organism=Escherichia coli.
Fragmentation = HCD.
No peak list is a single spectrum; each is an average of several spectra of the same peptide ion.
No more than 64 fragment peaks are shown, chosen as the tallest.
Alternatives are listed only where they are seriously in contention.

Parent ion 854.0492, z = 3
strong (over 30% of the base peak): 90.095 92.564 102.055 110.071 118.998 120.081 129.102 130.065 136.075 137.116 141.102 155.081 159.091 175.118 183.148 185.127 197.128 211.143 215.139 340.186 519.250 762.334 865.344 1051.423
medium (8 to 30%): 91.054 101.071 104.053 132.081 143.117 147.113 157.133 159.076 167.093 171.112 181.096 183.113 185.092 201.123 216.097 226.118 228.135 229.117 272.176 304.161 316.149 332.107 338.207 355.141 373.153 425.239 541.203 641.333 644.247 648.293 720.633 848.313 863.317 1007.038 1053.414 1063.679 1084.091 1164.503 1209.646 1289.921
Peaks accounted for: 175.118: y1, 304.161: y2, 519.250: y4, 648.293: y5, 762.334: y6, 865.344: y7, 1051.423: y8, 1164.503: y9, 338.207: b3, 425.239: b4, 848.313: y7-NH3, 197.128: a2, 316.149: internal LSD, 332.107: internal SDE, 340.186: internal PLE, 101.071: immonium Q, 102.055: immonium E, 104.053: immonium M, 159.091: immonium W
Best match: E(-18.01)ILSDEPGM(+15.99)SPLEIWCNESQER (0.90)
Calculated monoisotopic mass: 2559.1258 Da; Share of listed intensity explained: 35%; Backbone bonds with an ion: 10 of 21; Protein match: Phosphoribosylformylglycinamidine synthase (purL, P15254); Position in protein: 529-550; Protein's organism: Escherichia coli; Order taken from the database: E1-L3, D5-E13, S19-Q20